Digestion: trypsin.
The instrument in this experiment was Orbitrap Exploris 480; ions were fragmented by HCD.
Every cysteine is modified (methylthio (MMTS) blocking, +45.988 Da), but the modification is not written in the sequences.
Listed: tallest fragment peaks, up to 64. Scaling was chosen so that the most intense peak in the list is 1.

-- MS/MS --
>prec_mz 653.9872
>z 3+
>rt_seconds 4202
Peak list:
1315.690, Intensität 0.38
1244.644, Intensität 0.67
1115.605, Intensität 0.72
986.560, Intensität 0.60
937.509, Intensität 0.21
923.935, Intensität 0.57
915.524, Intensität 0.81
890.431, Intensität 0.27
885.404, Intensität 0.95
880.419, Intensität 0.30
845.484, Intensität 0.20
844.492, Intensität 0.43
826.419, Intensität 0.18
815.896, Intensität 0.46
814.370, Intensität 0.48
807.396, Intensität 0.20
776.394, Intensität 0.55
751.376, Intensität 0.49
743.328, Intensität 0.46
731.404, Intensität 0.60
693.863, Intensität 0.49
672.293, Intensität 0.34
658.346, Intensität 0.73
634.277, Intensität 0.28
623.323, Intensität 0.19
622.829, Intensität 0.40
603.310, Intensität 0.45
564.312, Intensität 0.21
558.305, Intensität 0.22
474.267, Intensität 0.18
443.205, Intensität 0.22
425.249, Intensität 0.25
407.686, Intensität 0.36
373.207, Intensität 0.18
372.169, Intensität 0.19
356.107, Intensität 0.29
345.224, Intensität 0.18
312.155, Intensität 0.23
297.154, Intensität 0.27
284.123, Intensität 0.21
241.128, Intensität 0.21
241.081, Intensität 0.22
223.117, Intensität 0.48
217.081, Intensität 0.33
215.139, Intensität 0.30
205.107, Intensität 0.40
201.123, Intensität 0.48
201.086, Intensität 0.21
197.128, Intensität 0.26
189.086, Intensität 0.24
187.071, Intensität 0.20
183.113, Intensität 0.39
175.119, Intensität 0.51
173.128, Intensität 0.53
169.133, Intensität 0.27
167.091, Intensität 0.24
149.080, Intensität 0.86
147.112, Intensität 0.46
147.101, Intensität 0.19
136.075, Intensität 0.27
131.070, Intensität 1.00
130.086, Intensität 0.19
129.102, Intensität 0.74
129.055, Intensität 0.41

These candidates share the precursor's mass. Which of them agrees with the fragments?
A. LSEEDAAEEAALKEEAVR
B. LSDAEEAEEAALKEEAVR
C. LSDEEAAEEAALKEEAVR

Result: A, LSEEDAAEEAALKEEAVR. b and y ions matched to peaks: 20 for A, 17 for B and 18 for C.

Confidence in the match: 0.99
Fragment annotation: 915.524 y8, 658.346 y12^2+, 1115.605 y10, 1244.644 y11, 986.560 y9, 731.404 y6, 923.935 y17^2+, 173.128 a2, 175.119 y1, 751.376 y14^2+, 693.863 y13^2+, 201.123 b2, 815.896 y15^2+, 603.310 y5, 844.492 y7, 622.829 y11^2+, 183.113 b2-18, 1315.690 y12, 217.081 internal-SE, 880.419 y16^2+, 189.086 internal-SE-28, 312.155 b3-18, 558.305 y10^2+, 201.086 internal-AE, 187.071 internal-DA, 345.224 y3, 474.267 y4